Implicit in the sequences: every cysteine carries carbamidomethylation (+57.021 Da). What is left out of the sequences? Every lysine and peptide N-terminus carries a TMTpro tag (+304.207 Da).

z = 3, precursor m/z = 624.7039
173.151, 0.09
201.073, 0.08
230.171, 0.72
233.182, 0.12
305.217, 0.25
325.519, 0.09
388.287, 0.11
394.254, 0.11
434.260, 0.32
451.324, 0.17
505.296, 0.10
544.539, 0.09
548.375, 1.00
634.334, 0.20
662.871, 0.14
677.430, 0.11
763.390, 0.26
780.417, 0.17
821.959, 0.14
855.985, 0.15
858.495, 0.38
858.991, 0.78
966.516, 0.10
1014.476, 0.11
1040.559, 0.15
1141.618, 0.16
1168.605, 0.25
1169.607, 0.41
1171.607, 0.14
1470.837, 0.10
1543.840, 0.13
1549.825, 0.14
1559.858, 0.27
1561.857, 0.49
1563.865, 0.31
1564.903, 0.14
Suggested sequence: EAEEKEPK (confidence 99%)
Monoisotopic mass: 1871.0822 Da
Backbone bonds with an ion: 7 of 7
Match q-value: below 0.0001
Protein: Golgi apparatus protein 1 (Glg1, Q61543)
Protein positions: 273-280
Observed mass: 1871.090 Da
Peak assignments: 548.375 (y2), 434.260 (b1), 763.390 (b4), 305.217 (tag ion), 634.334 (b3), 451.324 (y1), 662.871 (b6 2+), 677.430 (y3), 505.296 (b2)

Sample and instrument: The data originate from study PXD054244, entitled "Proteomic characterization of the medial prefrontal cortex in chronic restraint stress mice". Species of origin: Mus musculus. Sample conditions: material: medial prefrontal cortex. The proteins underwent trypsin digestion. Which instrument? Orbitrap Fusion Lumos.